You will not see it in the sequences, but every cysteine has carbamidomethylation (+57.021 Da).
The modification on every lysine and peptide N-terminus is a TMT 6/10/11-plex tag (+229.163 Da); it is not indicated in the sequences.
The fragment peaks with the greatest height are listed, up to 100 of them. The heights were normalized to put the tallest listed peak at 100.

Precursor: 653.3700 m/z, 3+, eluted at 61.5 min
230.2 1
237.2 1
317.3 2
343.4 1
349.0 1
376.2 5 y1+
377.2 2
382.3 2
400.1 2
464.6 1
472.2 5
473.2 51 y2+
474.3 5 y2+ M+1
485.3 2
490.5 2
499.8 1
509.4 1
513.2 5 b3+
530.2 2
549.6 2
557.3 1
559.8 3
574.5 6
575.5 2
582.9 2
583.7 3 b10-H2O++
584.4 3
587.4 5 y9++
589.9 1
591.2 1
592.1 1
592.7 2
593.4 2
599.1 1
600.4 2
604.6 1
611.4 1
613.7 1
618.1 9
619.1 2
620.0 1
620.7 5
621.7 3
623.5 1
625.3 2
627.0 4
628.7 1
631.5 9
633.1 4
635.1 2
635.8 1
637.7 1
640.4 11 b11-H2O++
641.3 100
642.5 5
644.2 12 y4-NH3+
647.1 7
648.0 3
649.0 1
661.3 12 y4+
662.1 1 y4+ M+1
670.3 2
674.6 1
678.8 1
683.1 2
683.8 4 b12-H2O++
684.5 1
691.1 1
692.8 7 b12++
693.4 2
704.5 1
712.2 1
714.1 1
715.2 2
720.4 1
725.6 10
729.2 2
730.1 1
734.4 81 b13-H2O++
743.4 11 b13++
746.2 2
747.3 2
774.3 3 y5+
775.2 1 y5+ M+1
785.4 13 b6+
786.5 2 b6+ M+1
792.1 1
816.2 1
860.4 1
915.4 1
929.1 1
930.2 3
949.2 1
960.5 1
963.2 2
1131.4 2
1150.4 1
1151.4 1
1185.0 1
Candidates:
#1 SPVNGTPSSQLSTPK 0.99
Mods: only the fixed ones
Chemical formula: C79[13C]8H146N20[15N]2O28
Error: -0.2 ppm
Explained intensity: 46%
Cleavages seen: 7 of 14
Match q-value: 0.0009

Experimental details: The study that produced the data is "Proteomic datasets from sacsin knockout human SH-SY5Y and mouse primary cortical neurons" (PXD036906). Organism(s): Mus musculus. Peptides were generated by digestion with trypsin. The experiment used CID for fragmentation. Expect fragment mass errors of up to 0.5 m/z.